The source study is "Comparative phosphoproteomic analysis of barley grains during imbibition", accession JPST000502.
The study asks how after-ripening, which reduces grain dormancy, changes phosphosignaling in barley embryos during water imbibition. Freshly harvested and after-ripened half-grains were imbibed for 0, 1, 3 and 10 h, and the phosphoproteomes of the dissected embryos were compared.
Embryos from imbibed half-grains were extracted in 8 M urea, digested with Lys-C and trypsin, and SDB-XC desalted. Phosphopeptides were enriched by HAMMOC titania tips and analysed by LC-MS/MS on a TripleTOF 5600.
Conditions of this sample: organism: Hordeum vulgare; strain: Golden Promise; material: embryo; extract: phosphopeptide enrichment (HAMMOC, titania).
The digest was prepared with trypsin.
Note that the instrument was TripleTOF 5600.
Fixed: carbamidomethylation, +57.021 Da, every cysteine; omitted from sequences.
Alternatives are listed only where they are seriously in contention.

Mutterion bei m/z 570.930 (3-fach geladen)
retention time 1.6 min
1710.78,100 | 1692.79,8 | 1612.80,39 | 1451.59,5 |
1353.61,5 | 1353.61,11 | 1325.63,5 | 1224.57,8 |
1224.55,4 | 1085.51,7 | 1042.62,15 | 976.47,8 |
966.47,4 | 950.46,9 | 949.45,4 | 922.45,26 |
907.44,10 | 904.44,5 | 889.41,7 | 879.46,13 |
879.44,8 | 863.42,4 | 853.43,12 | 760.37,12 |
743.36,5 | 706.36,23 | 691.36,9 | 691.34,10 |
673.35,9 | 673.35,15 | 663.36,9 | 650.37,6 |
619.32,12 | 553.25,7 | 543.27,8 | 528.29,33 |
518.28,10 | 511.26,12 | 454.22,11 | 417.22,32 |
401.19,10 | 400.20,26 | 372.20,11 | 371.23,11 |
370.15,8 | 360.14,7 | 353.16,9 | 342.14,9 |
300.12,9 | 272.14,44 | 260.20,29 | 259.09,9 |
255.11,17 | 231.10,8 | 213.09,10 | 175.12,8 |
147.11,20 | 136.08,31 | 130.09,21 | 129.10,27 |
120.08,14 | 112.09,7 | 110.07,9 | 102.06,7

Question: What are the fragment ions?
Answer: 147.11 y1, 260.20 y2, 518.28 y4, 706.36 y6, 853.43 y7, 272.14 b2, 400.20 b3, 528.29 b4, 691.36 b5, 1451.59 b11, 129.10 y1-18, 130.09 y1-17, 371.23 y3-18, 922.45 y8-98, 543.27 y9-98^2, 255.11 b2-17, 511.26 b4-17, 673.35 b5-18, 760.37 b6-98, 907.44 b7-98, 1224.57 b10-98, 1353.61 b11-98, 372.20 a3, 663.36 a5, 1710.78 prec, 259.09 internal-EE, 112.09 imm R-17, 120.08 imm F, 136.08 imm Y

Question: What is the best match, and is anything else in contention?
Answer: RDQKYS[Phospho]FSTEELK
How sure: 0.99
Alternatives: none in contention

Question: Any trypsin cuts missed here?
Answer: The count is 2, after R1 and K4.